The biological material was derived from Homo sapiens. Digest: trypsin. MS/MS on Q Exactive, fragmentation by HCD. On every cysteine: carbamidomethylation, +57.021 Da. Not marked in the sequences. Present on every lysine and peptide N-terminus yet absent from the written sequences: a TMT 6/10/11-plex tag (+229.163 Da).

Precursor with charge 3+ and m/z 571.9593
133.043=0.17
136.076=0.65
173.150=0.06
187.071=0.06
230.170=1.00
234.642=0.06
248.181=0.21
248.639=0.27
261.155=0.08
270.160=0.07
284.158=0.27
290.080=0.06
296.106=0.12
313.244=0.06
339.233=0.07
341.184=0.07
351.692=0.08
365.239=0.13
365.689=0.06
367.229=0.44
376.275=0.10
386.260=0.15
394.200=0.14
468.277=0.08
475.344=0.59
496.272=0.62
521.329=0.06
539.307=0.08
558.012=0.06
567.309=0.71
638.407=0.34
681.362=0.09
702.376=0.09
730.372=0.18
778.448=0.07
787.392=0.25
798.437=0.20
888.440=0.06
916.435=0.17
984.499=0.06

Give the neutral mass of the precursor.
M = (m/z − 1.00728) × 3 = 1712.856 Da.

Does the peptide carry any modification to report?
None.

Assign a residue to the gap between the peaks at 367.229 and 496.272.
The two peaks differ by 129.043; this matches glutamate (E), residue mass 129.043.

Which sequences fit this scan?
{"HEAYGECYKV": "99%"}

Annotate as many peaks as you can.
tag ion 230.170
b3 567.309
imm. Y 136.076
b2 496.272
y2 475.344
b1 367.229
y3 638.407
b2 2+ 248.639
b3 2+ 284.158
b5 787.392
y4 798.437
b4 730.372
b6 916.435
imm. C(cam) 133.043
b5 2+ 394.200
a4 702.376
internal CYK 681.362
a2 468.277
a1 339.233
a6 888.440
internal YK 521.329
y6 984.499
internal GE 187.071
b4 2+ 365.689
internal EC 290.080

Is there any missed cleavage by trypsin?
Yes; the enzyme missed 1, after K9.

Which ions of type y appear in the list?
y2, y3, y4 and y6.

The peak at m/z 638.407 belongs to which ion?
m/z 638.407 is assigned as y3, that is, the last 3 residues (YKV), charge 1+.